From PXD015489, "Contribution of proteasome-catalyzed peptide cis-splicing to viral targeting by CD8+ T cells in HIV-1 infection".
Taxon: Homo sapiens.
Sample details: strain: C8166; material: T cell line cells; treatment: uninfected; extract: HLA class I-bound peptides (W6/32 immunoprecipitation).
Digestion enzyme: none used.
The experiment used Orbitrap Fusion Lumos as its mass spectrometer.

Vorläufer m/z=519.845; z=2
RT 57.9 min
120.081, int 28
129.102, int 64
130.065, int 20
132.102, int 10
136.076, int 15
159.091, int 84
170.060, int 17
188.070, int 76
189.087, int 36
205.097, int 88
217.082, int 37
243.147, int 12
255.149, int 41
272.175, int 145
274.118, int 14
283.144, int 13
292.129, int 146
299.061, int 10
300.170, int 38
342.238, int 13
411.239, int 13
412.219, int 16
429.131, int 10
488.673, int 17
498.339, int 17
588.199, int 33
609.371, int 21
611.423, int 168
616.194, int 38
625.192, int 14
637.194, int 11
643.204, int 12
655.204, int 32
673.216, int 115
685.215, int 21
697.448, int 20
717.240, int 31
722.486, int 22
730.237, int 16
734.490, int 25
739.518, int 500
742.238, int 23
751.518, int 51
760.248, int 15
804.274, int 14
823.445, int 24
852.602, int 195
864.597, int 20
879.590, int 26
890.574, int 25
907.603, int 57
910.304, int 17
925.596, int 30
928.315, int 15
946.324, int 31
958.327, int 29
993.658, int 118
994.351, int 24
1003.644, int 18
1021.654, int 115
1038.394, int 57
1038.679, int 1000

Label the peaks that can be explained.
132.102 y1 +L
342.238 y3 +PI
498.339 y4 +R
611.423 y5 +L
739.518 y6 +K
852.602 y7 +L
300.170 b2 +WL
697.448 b5 +KLR
722.486 y6-NH3
411.239 b3-NH3
272.175 a2
1038.679 precursor
159.091 immonium W

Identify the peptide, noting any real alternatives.
WLKLRPIL, probability 0.99

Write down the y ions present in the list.
y1, y3, y4, y5, y6 and y7.

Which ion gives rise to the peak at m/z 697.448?
The m/z 697.448 peak is b5, meaning the first 5 residues (WLKLR), charge 1+.